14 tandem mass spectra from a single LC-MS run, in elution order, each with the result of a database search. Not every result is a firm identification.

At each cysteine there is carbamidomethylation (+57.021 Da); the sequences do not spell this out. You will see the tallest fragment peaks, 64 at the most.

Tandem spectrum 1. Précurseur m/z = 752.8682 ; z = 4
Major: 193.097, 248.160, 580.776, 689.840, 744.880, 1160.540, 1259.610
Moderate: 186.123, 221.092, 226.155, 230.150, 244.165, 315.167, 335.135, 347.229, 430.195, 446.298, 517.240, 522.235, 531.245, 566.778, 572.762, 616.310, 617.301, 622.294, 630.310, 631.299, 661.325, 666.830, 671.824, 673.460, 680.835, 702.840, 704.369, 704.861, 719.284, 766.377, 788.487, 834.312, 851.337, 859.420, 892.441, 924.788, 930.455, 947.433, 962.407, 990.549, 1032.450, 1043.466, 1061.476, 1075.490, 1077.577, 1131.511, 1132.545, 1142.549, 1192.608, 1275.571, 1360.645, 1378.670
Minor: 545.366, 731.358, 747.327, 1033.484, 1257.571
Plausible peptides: no peptide assigned

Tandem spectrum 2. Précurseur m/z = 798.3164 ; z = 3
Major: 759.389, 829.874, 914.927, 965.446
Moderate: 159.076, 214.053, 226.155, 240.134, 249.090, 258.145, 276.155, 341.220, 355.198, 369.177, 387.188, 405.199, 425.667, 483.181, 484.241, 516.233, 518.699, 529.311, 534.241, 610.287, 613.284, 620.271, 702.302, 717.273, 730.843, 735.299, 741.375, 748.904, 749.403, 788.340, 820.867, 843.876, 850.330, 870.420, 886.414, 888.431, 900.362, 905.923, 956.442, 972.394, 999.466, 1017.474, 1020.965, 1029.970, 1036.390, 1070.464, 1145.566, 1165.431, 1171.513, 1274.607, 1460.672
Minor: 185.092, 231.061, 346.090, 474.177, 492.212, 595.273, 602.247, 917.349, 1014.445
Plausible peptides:
#1 TGS[Phospho]EHN[Deamidated]GPMDGQSGSETSPDPPK [25%]
#2 TGSEHNGPMDGQS[Phospho]GSETSPDPPK with an M+1 precursor [5%]
Fragment ions, assuming the first: b2 159.076, y2-H2O 226.155, y3 341.220, y7 741.375, y17²⁺ 843.876, y8 870.420

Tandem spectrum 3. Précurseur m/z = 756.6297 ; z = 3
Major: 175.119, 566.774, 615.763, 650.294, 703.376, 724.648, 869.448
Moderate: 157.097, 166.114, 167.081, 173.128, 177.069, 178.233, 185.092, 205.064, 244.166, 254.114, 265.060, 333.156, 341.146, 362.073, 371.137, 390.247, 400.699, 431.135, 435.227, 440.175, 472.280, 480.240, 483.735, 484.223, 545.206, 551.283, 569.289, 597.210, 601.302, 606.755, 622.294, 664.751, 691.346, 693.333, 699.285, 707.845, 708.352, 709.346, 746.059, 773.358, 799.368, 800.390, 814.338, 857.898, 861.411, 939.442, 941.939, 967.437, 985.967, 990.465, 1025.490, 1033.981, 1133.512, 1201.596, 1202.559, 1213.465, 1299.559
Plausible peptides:
#1 M[Oxidation]GPSSSPIPS[Phospho]PS[Phospho]PS[Phospho]PTDSKR [80%]
Fragment ions: y1 175.119, a2 177.069, b2 205.064, b4-H2O 371.137, y3 390.247, y8-H3PO4²⁺ 435.227, y8²⁺ 484.223, b6-H2O 545.206, y12-H3PO4²⁺ 699.285, y6 703.376, b8 773.358, y8-H3PO4 869.448, b10-H3PO4 939.442, y8 967.437, y10-H3PO4 1133.512, y10-H2O 1213.465

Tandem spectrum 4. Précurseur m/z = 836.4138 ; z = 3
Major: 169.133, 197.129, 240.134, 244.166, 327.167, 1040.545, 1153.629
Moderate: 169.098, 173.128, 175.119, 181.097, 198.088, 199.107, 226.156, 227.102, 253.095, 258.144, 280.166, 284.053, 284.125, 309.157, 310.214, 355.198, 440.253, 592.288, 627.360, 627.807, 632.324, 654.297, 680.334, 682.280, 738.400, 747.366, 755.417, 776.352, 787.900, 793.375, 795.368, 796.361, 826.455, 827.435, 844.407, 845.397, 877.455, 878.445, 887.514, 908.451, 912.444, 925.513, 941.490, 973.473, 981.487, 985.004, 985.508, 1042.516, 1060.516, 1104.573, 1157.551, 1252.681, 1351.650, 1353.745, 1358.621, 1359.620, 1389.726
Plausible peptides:
#1 SLGS[Phospho]LSQGSANATVLDVAQTGGHKK with an M+1 precursor [80%]
#2 S[Phospho]LGSLSQGSANATVLDVAQTGGHKK with an M+1 precursor [15%]
Too few site-determining ions to place the modification firmly.
Protein match: Rap guanine nucleotide exchange factor 2 (Rapgef2, Q8CHG7)
Residues: 930-954
Fragment ions, assuming the first: a2 173.128, b3-H2O 240.134, b3 258.144, b4-H3PO4 327.167, b5-H3PO4 440.253, y6 627.360, y7-NH3 738.400, y7 755.417, y8 826.455, y18²⁺ 877.455, y9 925.513, y19²⁺ 941.490, y20²⁺ 985.004, y20²⁺ M+1 985.508, y10 1040.545, y23-H3PO4²⁺ 1104.573, y11 1153.629, y12 1252.681, y13 1353.745

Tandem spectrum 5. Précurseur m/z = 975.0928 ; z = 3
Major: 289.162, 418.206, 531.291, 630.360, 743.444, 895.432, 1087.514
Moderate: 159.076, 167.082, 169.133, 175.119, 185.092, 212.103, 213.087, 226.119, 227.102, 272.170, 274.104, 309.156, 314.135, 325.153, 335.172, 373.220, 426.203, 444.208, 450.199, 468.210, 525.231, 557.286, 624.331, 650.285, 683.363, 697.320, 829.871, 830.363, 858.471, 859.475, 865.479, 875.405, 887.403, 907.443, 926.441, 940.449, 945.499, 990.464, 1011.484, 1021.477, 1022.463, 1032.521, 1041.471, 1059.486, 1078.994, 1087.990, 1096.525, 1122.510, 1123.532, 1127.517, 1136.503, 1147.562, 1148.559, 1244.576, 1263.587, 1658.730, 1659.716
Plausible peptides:
#1 LTGPSSVGPGPTDPDS[Phospho]DDDSSDLVIENR with an M+1 precursor [60%]
#2 LTGPSS[Phospho]VGPGPTDPDSDDDSSDLVIENR with an M+1 precursor [10%]
#3 LTGPS[Phospho]SVGPGPTDPDSDDDSSDLVIENR with an M+1 precursor [10%]
#4 LTGPSSVGPGPT[Phospho]DPDSDDDSSDLVIENR with an M+1 precursor [5%]
Too few site-determining ions to place the modification firmly.
Protein match: Partitioning defective 6 homolog alpha (Pard6a, Q9Z101)
Residues: 263-290
Fragment ions, assuming the first: y1 175.119, internal GPG 212.103, y2 289.162, internal GPGP 309.156, internal PTD 314.135, y3 418.206, internal PGPTD 468.210, y4 531.291, b7-H2O 624.331, y5 630.360, y6 743.444, y15-H3PO4²⁺ 829.871, y7 858.471, y7 M+1 859.475, y8 945.499, y10 1147.562, b13-H2O 1148.559, y11-H2O 1244.576, y15-H3PO4 1658.730

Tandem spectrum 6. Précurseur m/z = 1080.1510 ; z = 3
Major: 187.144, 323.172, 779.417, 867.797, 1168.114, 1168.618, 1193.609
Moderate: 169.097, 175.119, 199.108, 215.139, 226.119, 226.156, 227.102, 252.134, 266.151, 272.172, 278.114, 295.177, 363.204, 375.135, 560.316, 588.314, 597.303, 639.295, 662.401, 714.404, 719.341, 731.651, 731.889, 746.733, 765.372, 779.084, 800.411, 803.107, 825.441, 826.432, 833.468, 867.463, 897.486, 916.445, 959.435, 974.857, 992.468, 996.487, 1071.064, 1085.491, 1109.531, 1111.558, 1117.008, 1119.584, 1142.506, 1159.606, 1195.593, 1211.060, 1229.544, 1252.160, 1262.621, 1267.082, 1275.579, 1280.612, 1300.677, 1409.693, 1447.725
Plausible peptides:
#1 TLYNVEEEDNTPSTHFS[Phospho]PPSSPSMVVHR with an M+1 precursor [50%]
Fragment ions: y1 175.119, a2 187.144, b2 215.139, y11²⁺ 597.303, y7 825.441, y17-H3PO4²⁺ 916.445, y11 1193.609, y12-H3PO4 1262.621, y13-H3PO4 1409.693

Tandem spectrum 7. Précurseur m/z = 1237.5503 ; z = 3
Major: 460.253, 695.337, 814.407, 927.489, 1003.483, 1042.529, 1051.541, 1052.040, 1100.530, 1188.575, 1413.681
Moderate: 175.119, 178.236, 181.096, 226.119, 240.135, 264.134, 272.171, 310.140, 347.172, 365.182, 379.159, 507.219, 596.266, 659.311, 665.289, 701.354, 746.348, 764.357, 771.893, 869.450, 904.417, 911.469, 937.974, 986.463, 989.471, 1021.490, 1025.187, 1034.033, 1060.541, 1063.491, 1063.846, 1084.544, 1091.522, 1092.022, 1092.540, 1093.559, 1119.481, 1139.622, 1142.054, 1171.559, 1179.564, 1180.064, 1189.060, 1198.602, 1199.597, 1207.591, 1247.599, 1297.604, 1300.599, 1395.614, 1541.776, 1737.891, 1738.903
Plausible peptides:
#1 EKS[Phospho]PPDQSAVPNT[Phospho]PPST[Phospho]PVKLEEDLPQEPTSR [50%]
#2 EKS[Phospho]PPDQSAVPNT[Phospho]PPS[Phospho]TPVKLEEDLPQEPTSR [20%]
#3 EKSPPDQS[Phospho]AVPNT[Phospho]PPST[Phospho]PVKLEEDLPQEPTSR [15%]
#4 EKSPPDQS[Phospho]AVPNT[Phospho]PPS[Phospho]TPVKLEEDLPQEPTSR [5%]
Too few site-determining ions to place the modification firmly.
Protein match: Alpha-adducin (Add1, Q9QYC0)
Residues: 598-629
Fragment ions, assuming the first: y1 175.119, internal PQ 226.119, b2-H2O 240.135, internal PPD 310.140, y4 460.253, internal PPDQSA 596.266, b7-H3PO4 764.357, y7 814.407, y15²⁺ 869.450, y8 927.489, y17²⁺ 1003.483, b10-H3PO4 1021.490, y9 1042.529, y19-H3PO4²⁺ 1051.541, y19-H3PO4²⁺ M+1 1052.040, y19-H2O²⁺ 1091.522, y19-NH3²⁺ 1092.022, y19²⁺ 1100.530, b10 1119.481, y20-H3PO4²⁺ 1142.054, y10 1171.559, y22-H3PO4²⁺ 1247.599, y11 1300.599, y12 1413.681, y13 1541.776, y15 1737.891, y15 M+1 1738.903

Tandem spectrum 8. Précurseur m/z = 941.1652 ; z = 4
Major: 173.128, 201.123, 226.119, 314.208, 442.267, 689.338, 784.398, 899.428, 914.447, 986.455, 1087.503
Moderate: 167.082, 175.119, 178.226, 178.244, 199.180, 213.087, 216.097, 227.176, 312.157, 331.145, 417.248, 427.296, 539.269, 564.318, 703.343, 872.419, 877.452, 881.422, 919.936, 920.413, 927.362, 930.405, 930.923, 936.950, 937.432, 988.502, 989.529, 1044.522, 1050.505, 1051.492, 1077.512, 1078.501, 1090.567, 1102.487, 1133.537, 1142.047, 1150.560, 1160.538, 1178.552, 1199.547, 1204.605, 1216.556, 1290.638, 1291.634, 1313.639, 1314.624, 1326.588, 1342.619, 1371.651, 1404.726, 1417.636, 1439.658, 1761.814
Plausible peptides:
#1 RPYTGNPQYTYNNWSPPVQS[Phospho]NETSN[Deamidated]GYFLER with an M+1 precursor [90%]
PTMs: phosphorylation on S20 and deamidation on N25
Backbone bonds with an ion: 12 of 30
Protein match: Ubiquitin carboxyl-terminal hydrolase 9X (Usp9x, P70398)
Residues: 2429-2459
Fragment ions: y1 175.119, y3 417.248, b9²⁺ 539.269, y4 564.318, b6 689.338, y6 784.398, y7-H2O 881.422, y7 899.428, b8 914.447, y8 986.455, b9 1077.512, y9 1087.503, a10 1150.560, b10-H2O 1160.538, b10 1178.552, y10 1216.556

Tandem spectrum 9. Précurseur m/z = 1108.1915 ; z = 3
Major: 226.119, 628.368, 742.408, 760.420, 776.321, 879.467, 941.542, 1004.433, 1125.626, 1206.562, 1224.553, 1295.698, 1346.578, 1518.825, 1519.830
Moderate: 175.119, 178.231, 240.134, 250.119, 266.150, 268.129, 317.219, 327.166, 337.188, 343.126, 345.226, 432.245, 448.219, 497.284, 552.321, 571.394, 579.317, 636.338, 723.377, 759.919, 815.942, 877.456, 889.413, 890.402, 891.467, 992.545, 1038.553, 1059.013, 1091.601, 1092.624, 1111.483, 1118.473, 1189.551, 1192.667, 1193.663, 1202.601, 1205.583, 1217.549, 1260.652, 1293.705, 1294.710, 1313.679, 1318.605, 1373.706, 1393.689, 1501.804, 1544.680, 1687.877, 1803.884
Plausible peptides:
#1 RDTSSNDIN[Deamidated]GGVEPTPSTVS[Phospho]TPSPSADLLGLR with an M+1 precursor [90%]
PTMs: deamidation on N9 and phosphorylation on S20
Backbone bonds with an ion: 13 of 31
Protein match: AP-2 complex subunit alpha-1 (Ap2a1, P17426)
Residues: 633-664
Fragment ions: y1 175.119, y3 345.226, y5 571.394, b7 776.321, b8 889.413, y9 941.542, b9 1004.433, b11 1118.473, y11 1125.626, a12 1189.551, b12 1217.549, y13-H3PO4 1295.698, b13 1346.578, y13 1393.689, b15 1544.680

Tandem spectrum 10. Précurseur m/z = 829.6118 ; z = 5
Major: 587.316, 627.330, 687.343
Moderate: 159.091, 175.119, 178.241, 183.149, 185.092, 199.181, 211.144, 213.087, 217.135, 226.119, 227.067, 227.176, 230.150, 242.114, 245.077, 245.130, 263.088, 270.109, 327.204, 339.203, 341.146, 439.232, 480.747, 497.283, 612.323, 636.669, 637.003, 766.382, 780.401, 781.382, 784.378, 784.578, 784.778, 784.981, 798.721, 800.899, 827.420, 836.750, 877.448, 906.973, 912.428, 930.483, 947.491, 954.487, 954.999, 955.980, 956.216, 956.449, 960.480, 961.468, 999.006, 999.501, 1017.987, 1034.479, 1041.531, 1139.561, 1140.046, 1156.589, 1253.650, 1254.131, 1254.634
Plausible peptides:
#1 LLPDGAADGSFYLHS[Phospho]PEGLSKPPLSPYPPEGASKPLSDR with an M+1 precursor [25%]
#2 LLPDGAADGSFY[Phospho]LHSPEGLSKPPLSPYPPEGASKPLSDR with an M+1 precursor [15%]
#3 LLPDGAADGS[Phospho]FYLHSPEGLSKPPLSPYPPEGASKPLSDR with an M+1 precursor [10%]
#4 LLPDGAADGSFYLHSPEGLS[Phospho]KPPLSPYPPEGASKPLSDR with an M+1 precursor [5%]
Too few site-determining ions to place the modification firmly.
Fragment ions, assuming the first: y1 175.119, a2 199.181, b2 227.176, internal PDG 270.109, internal PDGA 341.146, y5 587.316, y12²⁺ 627.330, y18³⁺ 636.669, y18³⁺ M+1 637.003, y15²⁺ 800.899, y9 930.483, y18²⁺ 954.487, y10-H2O 1041.531, y11-NH3 1139.561, y11 1156.589, y12 1253.650

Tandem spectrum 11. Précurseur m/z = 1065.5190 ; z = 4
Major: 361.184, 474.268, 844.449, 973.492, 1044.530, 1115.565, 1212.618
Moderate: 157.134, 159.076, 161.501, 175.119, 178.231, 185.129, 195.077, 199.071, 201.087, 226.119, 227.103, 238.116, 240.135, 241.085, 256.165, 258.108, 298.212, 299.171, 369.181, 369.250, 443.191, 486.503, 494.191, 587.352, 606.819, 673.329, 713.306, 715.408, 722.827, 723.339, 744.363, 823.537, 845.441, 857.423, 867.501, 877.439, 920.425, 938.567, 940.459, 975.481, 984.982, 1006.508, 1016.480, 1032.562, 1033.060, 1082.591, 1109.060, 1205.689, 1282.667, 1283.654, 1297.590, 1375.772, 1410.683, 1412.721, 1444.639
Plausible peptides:
#1 IALALNKVDGPDVALKDSDQVAQSDGEES[Phospho]PAAEEQLLGER with an M+1 precursor [80%]
#2 IALALNKVDGPDVALKDSDQVAQS[Phospho]DGEESPAAEEQLLGER with an M+1 precursor [5%]
Too few site-determining ions to place the modification firmly.
Protein match: Protein transport protein Sec31A (Sec31a, Q3UPL0)
Residues: 503-542
Fragment ions, assuming the first: a2 157.134, y1 175.119, b2 185.129, internal AE 201.087, internal PAA 240.135, internal ALA 256.165, internal EQ 258.108, b3 298.212, internal ALN 299.171, y3 361.184, b4 369.250, y4 474.268, y5 587.352, y11²⁺ 606.819, y6 715.408, b8 823.537, y7 844.449, b17²⁺ 867.501, b9 938.567, y8 973.492, b20²⁺ 1032.562, b20²⁺ M+1 1033.060, y9 1044.530, y10 1115.565, y11 1212.618, b25²⁺ 1282.667, y13-H3PO4 1410.683

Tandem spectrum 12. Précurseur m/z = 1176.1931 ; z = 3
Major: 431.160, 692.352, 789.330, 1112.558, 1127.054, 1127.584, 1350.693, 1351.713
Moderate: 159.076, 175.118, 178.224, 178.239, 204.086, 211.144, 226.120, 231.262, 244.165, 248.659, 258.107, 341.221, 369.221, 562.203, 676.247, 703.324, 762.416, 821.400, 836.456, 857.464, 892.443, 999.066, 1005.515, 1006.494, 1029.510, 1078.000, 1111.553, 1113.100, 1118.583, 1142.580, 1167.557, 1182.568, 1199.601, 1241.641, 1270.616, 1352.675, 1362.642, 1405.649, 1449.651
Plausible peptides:
#1 ASPLYATYKADS[Phospho]FSEGDDLSQGHLAEPCFLR with an M+1 precursor [20%]
#2 ASPLYATYKADSFS[Phospho]EGDDLSQGHLAEPCFLR with an M+1 precursor [15%]
#3 ASPLYATYKADSFSEGDDLS[Phospho]QGHLAEPCFLR with an M+1 precursor [15%]
#4 ASPLYAT[Phospho]YKADSFSEGDDLSQGHLAEPCFLR with an M+1 precursor [15%]
Too few site-determining ions to place the modification firmly.
Fragment ions, assuming the first: b2 159.076, y1 175.118, a4 341.221, b4 369.221, y5 692.352, y6 821.400, y7 892.443, y8 1005.515, y9 1142.580, y10-NH3 1182.568, y10 1199.601, y24-H3PO4²⁺ 1362.642

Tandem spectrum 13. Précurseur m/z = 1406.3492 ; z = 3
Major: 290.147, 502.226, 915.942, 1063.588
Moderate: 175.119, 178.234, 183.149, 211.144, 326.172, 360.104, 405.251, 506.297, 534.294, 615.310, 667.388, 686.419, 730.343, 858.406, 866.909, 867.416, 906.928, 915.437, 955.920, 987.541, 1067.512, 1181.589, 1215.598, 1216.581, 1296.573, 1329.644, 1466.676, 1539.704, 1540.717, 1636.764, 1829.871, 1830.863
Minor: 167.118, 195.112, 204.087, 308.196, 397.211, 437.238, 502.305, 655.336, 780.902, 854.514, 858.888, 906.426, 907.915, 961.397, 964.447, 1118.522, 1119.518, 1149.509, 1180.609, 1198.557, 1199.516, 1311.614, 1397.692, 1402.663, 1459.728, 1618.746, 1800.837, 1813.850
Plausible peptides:
#1 IPPPPLAS[Phospho]VDLDEDFLFTEPLPPPLEFANSFDIPDDR with an M+1 precursor [55%]
#2 IPPPPLASVDLDEDFLFT[Phospho]EPLPPPLEFANSFDIPDDR with an M+1 precursor [45%]
Too few site-determining ions to place the modification firmly.
Protein match: SH3 and multiple ankyrin repeat domains protein 2 (Shank2, Q80Z38)
Residues: 1016-1052
Fragment ions, assuming the first: internal PP-CO 167.118, y1 175.119, a2 183.149, internal PP 195.112, b2 211.144, y2 290.147, b3 308.196, internal DIP 326.172, internal DED 360.104, b4 405.251, internal EPLP 437.238, y4 502.226, b5 502.305, internal PPPLE 534.294, y5 615.310, b7 686.419, y6 730.343, b9-H3PO4 854.514, y15-NH3²⁺ 858.406, y15²⁺ 866.909, y15²⁺ M+1 867.416, y16-H2O²⁺ 906.426, y16-NH3²⁺ 906.928, y16²⁺ 915.437, y16²⁺ M+1 915.942, y8 964.447, b10 1067.512, y10 1149.509, b11 1180.609, y11 1296.573, b14 1539.704, b14 M+1 1540.717, y14-NH3 1618.746, y16 1829.871, y16 M+1 1830.863

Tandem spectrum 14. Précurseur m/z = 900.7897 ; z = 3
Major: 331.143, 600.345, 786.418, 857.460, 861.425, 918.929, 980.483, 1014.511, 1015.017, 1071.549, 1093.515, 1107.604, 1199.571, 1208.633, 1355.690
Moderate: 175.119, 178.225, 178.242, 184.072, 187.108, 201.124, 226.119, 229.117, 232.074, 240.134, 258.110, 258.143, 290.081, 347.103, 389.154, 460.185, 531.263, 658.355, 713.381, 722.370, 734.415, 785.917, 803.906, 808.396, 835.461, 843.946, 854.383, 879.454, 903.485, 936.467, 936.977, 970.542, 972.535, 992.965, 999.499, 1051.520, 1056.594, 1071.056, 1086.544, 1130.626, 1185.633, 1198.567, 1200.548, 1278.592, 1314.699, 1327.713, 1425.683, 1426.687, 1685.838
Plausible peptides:
#1 LGCEVLGVSVDSQFTHLAWINTPR with an M+1 precursor [35%]
Fragment ions: y1 175.119, b3 331.143, internal GCE 347.103, b4 460.185, y5 600.345, y13²⁺ 785.917, y6 786.418, y7 857.460, y16²⁺ 936.467, y16²⁺ M+1 936.977, y8 970.542, y19²⁺ 1071.056, y19²⁺ M+1 1071.549, y9 1107.604, b12-H2O 1198.567, b12-H2O M+1 1199.571, y14 1685.838

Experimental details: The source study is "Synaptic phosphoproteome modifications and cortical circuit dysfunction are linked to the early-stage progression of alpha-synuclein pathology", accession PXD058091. This sample is of Mus musculus origin. Sample details: strain: C57; material: sensorimotor cortex homogenate; treatment: monomeric alpha-synuclein (control); time: 3 months post-injection; extract: phosphopeptide enrichment (PolyMAC). Enzyme used for proteolysis: trypsin. Data were collected with HCD fragmentation on Orbitrap Fusion Lumos.